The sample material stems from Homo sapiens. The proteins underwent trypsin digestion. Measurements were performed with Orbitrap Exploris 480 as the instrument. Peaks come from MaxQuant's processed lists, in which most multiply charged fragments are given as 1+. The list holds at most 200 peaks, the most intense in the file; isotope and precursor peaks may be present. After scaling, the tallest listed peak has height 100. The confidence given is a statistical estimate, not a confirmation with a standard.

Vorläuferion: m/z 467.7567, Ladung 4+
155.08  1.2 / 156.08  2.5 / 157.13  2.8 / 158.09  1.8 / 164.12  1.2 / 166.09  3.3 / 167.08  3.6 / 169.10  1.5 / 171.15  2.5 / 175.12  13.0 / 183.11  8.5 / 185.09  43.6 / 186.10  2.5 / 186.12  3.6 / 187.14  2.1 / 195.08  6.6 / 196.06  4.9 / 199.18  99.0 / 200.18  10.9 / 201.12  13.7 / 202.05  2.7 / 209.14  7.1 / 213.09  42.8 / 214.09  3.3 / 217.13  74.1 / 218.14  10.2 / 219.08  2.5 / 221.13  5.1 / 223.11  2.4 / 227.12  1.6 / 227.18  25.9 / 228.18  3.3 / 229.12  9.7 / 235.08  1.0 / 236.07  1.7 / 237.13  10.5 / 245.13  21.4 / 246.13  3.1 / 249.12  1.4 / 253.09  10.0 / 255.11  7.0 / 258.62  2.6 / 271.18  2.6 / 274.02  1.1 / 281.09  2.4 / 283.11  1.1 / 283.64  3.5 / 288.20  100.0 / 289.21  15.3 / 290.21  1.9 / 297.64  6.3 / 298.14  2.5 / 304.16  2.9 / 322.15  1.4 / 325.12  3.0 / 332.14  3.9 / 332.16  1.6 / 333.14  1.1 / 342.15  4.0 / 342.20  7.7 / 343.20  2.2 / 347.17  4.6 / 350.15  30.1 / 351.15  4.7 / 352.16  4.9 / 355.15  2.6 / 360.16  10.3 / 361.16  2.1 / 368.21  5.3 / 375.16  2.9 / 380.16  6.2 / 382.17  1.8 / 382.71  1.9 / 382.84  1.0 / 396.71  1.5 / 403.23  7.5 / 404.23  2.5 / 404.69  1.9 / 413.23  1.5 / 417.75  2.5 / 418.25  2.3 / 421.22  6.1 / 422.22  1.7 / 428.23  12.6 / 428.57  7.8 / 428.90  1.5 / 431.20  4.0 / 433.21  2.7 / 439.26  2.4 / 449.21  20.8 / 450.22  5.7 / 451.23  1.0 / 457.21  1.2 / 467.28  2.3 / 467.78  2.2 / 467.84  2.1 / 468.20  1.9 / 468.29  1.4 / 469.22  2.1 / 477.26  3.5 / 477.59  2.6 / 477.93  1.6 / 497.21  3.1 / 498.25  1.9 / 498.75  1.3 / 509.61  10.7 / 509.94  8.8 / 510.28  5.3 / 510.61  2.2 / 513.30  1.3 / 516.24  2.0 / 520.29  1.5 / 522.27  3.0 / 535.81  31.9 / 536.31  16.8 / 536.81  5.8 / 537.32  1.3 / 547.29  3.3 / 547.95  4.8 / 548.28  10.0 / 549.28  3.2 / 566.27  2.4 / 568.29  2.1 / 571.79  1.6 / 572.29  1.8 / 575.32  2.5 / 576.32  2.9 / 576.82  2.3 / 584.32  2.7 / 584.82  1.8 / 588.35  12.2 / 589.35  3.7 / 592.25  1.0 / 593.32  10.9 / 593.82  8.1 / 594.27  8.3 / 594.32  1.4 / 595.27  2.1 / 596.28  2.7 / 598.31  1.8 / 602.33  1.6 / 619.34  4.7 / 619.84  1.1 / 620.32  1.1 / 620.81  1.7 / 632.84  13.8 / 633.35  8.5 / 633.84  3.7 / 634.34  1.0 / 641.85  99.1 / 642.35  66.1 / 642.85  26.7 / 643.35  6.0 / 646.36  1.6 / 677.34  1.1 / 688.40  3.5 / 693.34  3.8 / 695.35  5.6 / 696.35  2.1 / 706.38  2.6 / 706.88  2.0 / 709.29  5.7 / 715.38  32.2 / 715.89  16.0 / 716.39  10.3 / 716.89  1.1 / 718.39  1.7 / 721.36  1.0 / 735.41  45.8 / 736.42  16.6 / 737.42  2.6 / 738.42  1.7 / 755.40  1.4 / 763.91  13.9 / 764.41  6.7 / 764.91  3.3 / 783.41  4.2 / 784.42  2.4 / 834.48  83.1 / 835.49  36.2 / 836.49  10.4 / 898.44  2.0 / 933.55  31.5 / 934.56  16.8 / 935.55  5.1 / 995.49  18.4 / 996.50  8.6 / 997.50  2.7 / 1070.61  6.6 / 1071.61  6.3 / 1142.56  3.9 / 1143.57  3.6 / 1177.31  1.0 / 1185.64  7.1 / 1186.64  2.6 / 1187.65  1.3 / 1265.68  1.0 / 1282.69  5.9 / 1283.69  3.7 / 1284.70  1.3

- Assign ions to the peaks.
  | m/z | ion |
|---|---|
| 158.09 | y_1-NH3 |
| 175.12 | y_1 |
| 185.09 | int. DP-CO |
| 186.10 | int. DP-CO M+1 |
| 199.18 | a_2 |
| 200.18 | a_2 M+1 |
| 201.12 | int. LD-CO |
| 209.14 | int. HV-CO |
| 213.09 | int. DP |
| 214.09 | int. DP M+1 |
| 217.13 | int. PF-CO |
| 218.14 | int. PF-CO M+1 |
| 227.18 | b_2 |
| 228.18 | b_2 M+1 |
| 229.12 | int. LD |
| 237.13 | int. HV |
| 245.13 | int. PF |
| 246.13 | int. PF M+1 |
| 253.09 | int. DH |
| 271.18 | y_2-NH3 |
| 288.20 | y_2 |
| 289.21 | y_2 M+1 |
| 290.21 | y_2 M+2 |
| 342.20 | b_3 |
| 343.20 | b_3 M+1 |
| 350.15 | int. PDH |
| 351.15 | int. PDH M+1 |
| 352.16 | int. DHV |
| 360.16 | int. DPF |
| 361.16 | int. DPF M+1 |
| 368.21 | y_5^2+ |
| 403.23 | y_3 |
| 404.23 | y_3 M+1 |
| 417.75 | y_6^2+ |
| 418.25 | y_6^2+ M+1 |
| 428.23 | y_10^3+ |
| 428.57 | y_10^3+ M+1 |
| 428.90 | y_10^3+ M+2 |
| 439.26 | b_4 |
| 449.21 | int. PDHV |
| 450.22 | int. PDHV M+1 |
| 451.23 | int. DHVV |
| 457.21 | int. DPFP |
| 477.26 | y_11^3+ |
| 477.59 | y_11^3+ M+1 |
| 477.93 | y_11^3+ M+2 |
| 497.21 | int. FPDH |
| 509.61 | y_12^3+ |
| 509.94 | y_12^3+ M+1 |
| 510.28 | y_12^3+ M+2 |
| 510.61 | y_12^3+ M+3 |
| 535.81 | y_8^2+ |
| 536.31 | y_8^2+ M+1 |
| 536.81 | y_8^2+ M+2 |
| 537.32 | y_8^2+ M+3 |
| 547.29 | int. VFK(+57.02)D |
| 547.95 | y_13^3+ |
| 548.28 | int. PDHVV |
| 549.28 | int. PDHVV M+1 |
| 584.32 | y_9-H2O^2+ |
| 584.82 | y_9-H2O^2+ M+1 |
| 588.35 | y_4 |
| 589.35 | y_4 M+1 |
| 593.32 | y_9^2+ |
| 593.82 | y_9^2+ M+1 |
| 594.27 | int. PFPDH |
| 594.32 | y_9^2+ M+2 |
| 595.27 | int. PFPDH M+1 |
| 632.84 | y_10-H2O^2+ |
| 633.35 | y_10-H2O^2+ M+1 |
| 633.84 | y_10-H2O^2+ M+2 |
| 634.34 | y_10-H2O^2+ M+3 |
| 641.85 | y_10^2+ |
| 642.35 | y_10^2+ M+1 |
| 642.85 | y_10^2+ M+2 |
| 643.35 | y_10^2+ M+3 |
| 693.34 | int. PFPDHV |
| 695.35 | int. PDHVVF |
| 696.35 | int. PDHVVF M+1 |
| 706.38 | y_11-H2O^2+ |
| 706.88 | y_11-H2O^2+ M+1 |
| 715.38 | y_11^2+ |
| 715.89 | y_11^2+ M+1 |
| 716.39 | y_11^2+ M+2 |
| 716.89 | y_11^2+ M+3 |
| 718.39 | y_5-NH3 |
| 735.41 | y_5 |
| 736.42 | y_5 M+1 |
| 737.42 | y_5 M+2 |
| 738.42 | y_5 M+3 |
| 755.40 | y_12-NH3^2+ |
| 763.91 | y_12^2+ |
| 764.41 | y_12^2+ M+1 |
| 764.91 | y_12^2+ M+2 |
| 834.48 | y_6 |
| 835.49 | y_6 M+1 |
| 836.49 | y_6 M+2 |
| 933.55 | y_7 |
| 934.56 | y_7 M+1 |
| 935.55 | y_7 M+2 |
| 1070.61 | y_8 |
| 1071.61 | y_8 M+1 |
| 1185.64 | y_9 |
| 1186.64 | y_9 M+1 |
| 1187.65 | y_9 M+2 |
| 1265.68 | y_10-NH3 |
| 1282.69 | y_10 |
| 1283.69 | y_10 M+1 |
| 1284.70 | y_10 M+2 |

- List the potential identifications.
  LLDPFPDHVVFK(+57.02)DLR
Confidence in the match: 0.90
Could also be: -

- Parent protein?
  Serine-protein kinase ATM (ATM, Q13315), residues 1561 to 1575.

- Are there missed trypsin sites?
  No site was missed.